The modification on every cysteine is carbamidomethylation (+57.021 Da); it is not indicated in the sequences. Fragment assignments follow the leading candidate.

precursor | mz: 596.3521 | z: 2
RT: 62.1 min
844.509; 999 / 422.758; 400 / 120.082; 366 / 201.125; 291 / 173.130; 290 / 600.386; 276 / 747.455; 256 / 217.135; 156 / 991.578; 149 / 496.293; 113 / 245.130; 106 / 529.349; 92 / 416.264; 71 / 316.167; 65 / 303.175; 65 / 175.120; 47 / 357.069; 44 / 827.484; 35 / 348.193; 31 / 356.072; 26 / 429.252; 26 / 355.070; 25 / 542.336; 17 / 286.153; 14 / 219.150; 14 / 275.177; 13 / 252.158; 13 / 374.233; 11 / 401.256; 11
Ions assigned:
- 175.120: y1
- 416.264: y3
- 529.349: y4
- 600.386: y5
- 747.455: y6
- 374.233: y6^2+
- 844.509: y7
- 422.758: y7^2+
- 991.578: y8
- 496.293: y8^2+
- 201.125: b2
- 348.193: b3
- 286.153: y2-NH3
- 827.484: y7-NH3
- 173.130: a2
- 217.135: internal-FP-CO
- 245.130: internal-FP
- 316.167: internal-PFA
- 429.252: internal-PFAL
- 542.336: internal-PFALL
- 120.082: F immonium
First choice: SLFPFALLQR [high]
Modifications: none; Chemical formula: C58H90N14O13; Monoisotopic mass: 1190.6812 Da; Precursor mass error: +7.1 ppm; Explained intensity: 95%; Protein match: Myotubularin-related protein 12 (MTMR12, Q9C0I1); Residues: 704-713; Species: Homo sapiens; Order taken from the database: S1-L2, L8-Q9

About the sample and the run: The sample material stems from Homo sapiens. The fragmentation method was HCD.